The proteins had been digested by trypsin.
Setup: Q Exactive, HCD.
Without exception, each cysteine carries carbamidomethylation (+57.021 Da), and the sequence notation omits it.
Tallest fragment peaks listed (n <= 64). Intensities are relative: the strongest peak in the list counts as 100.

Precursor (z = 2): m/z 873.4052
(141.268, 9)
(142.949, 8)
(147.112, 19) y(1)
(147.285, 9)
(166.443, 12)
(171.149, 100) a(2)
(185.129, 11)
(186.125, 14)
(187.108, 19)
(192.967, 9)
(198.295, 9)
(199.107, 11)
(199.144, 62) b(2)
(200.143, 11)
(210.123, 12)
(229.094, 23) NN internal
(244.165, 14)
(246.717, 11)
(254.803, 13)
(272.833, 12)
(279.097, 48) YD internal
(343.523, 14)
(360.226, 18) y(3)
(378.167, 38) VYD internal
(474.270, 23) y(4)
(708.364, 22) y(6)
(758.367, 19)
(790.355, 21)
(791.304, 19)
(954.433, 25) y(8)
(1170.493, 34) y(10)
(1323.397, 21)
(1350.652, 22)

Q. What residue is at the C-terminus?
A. That is lysine (K).

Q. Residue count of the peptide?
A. 15 residues in total.

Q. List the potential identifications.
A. VVYDVTDMDSFNNVK [99%]

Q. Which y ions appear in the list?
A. y1, y3, y4, y6, y8 and y10.

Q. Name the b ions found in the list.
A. b2.

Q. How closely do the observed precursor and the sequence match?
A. The theoretical value, m/z 873.4062, yields a relative error of -1.1 ppm.

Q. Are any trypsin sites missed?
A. No site was missed.